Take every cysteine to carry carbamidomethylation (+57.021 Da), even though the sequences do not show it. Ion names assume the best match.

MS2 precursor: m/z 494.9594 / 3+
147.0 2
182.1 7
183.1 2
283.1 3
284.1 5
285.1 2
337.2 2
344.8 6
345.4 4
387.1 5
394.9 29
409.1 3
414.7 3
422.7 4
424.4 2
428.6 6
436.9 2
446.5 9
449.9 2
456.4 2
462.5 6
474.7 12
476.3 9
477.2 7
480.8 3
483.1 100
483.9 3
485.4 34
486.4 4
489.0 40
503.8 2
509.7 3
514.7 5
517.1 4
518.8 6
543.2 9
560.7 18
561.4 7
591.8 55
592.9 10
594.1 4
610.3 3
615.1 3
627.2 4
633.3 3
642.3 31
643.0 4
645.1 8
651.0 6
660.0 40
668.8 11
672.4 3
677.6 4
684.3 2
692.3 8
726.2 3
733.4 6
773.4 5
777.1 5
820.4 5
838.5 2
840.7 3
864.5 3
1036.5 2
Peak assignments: {"y1 +K": 147.0, "y6": 645.1, "y7 +K": 773.4, "y8^2 +V": 436.9, "y11^2 +GGV": 543.2, "y12^2 +P": 591.8, "y12^3": 394.9, "y13^2 +T": 642.3, "b9": 838.5, "b14^2": 668.8, "b2-H2O": 182.1, "b3-H2O": 283.1, "b3-NH3": 284.1, "b8-H2O": 692.3, "b10-H2O^2": 474.7, "b12-H2O^2": 560.7, "b14-H2O^2": 660.0, "b14^3 or y14-H2O^3": 446.5, "precursor-H2O^3": 489.0}
Interpretation: QATPGGVVKKGDVVK
Probability correct: 0.99
Modifications: none; Calculated mass: 1481.8566 Da; Cleavages seen: 7 of 14; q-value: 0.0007; From protein: Large ribosomal subunit protein uL14 (rplN, A0A2T5IP84); Protein positions: 45-59; Order not shown by the fragments: Q1-A2, G5-V7, K10-V14

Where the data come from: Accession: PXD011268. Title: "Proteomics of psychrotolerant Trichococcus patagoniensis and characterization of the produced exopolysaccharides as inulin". Sampled organism(s): Trichococcus patagoniensis. Protein digestion was performed with trypsin. Mass spectrometer: LTQ Orbitrap. Fragmentation method: CID. Low-resolution MS/MS; allow 0.5 m/z on fragment masses.